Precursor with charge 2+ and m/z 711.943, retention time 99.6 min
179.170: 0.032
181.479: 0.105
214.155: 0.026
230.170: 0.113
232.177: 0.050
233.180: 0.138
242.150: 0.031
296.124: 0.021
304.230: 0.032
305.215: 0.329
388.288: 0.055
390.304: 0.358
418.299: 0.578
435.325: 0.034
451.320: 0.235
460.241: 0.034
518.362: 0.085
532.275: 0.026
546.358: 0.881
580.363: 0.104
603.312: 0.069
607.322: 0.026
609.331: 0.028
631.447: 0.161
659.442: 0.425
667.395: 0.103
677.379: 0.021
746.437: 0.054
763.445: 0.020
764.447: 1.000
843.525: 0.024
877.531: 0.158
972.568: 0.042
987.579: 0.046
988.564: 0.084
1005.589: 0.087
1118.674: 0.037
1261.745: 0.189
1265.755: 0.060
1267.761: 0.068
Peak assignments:
451.320,y1
580.363,y2
667.395,y3
764.447,y4
877.531,y5
1005.589,y6
418.299,b1
546.358,b2
659.442,b3
843.525,b5
972.568,b6
746.437,y4-H2O
987.579,y6-H2O
988.564,y6-NH3
390.304,a1
518.362,a2
631.447,a3
214.155,int. QL-CO
242.150,int. QL
305.215,cleaved tag
Match: [TMTpro]-IQLPSEK[TMTpro] (very strong, 99%)
Mods: a TMTpro tag on the N-terminus and a TMTpro tag on K7
Molecular formula: C52[13C]14H113N11[15N]4O18
Calculated mass: 1421.8739 Da
Backbone bonds with an ion: 6 of 6
Protein: Gamma-aminobutyric acid receptor-associated protein-like 2 (GABARAPL2, P60520)
Location: 68-74
Residues the ladder does not order: none

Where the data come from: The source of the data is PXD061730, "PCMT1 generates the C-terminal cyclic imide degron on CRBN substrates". Species listed for the study: Homo sapiens and Mus musculus. Recorded for this sample: run type: fraction series; material: hippocampus; tmt channels: wild type and Crbn knockout mice (4 each); fraction: 14. Protease used: trypsin. Spectra from Orbitrap Eclipse, fragmentation method HCD.